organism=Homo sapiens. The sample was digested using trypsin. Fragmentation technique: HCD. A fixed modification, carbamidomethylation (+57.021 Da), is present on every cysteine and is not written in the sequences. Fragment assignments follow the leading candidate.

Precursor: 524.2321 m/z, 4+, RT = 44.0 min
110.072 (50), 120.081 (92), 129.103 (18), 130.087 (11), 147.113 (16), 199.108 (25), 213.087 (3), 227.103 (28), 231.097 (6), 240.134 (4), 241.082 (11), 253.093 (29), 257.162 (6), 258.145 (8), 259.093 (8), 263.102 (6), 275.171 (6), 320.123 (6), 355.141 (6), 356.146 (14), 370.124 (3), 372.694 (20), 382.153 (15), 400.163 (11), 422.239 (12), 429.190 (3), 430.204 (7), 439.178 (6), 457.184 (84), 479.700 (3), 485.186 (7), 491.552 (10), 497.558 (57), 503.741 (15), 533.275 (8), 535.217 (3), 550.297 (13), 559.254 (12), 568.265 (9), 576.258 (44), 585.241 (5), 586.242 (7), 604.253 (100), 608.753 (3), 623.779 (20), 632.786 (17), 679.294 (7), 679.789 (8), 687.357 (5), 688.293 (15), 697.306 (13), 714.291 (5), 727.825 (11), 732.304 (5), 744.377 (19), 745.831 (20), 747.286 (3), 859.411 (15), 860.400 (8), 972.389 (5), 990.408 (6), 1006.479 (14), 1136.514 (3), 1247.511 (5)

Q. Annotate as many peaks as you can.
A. 147.113 [y1 +K], 275.171 [y2 +Q], 422.239 [y3 +F], 550.297 [y4 +Q], 687.357 [y5 +H], 744.377 [y6 +G], 372.694 [y6++], 859.411 [y7 +D], 430.204 [y7++], 1006.479 [y8 +F], 503.741 [y8++], 568.265 [y9++ +E], 632.786 [y10++ +E], 697.306 [y11++ +E], 745.831 [y12++ +P], 497.558 [y12+++], 253.093 [b2 +HD], 400.163 [b3 +F], 457.184 [b4 +G], 604.253 [b5 +F], 129.103 [y1-H2O], 130.087 [y1-NH3], 257.162 [y2-H2O], 258.145 [y2-NH3], 533.275 [y4-NH3], 559.254 [y9-H2O++], 623.779 [y10-H2O++], 688.293 [y11-H2O++], 382.153 [b3-H2O], 439.178 [b4-H2O], 586.242 [b5-H2O], 429.190 [a4], 576.258 [a5], 199.108 [internal-PE-CO], 227.103 [internal-PE], 231.097 [internal-EE-CO], 241.082 [internal-EE-H2O], 259.093 [internal-EE], 263.102 [internal-DF], 320.123 [internal-DFG], 356.146 [internal-PEE], 485.186 [internal-PEEE], 747.286 [internal-PEEEFD], 110.072 [imm(H)], 120.081 [imm(F)]

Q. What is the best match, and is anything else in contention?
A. HDFGFPEEEFDGHQFQK
Confidence in the match: very high
Alternative assignments: none in contention

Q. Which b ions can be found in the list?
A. b2, b3, b4 and b5.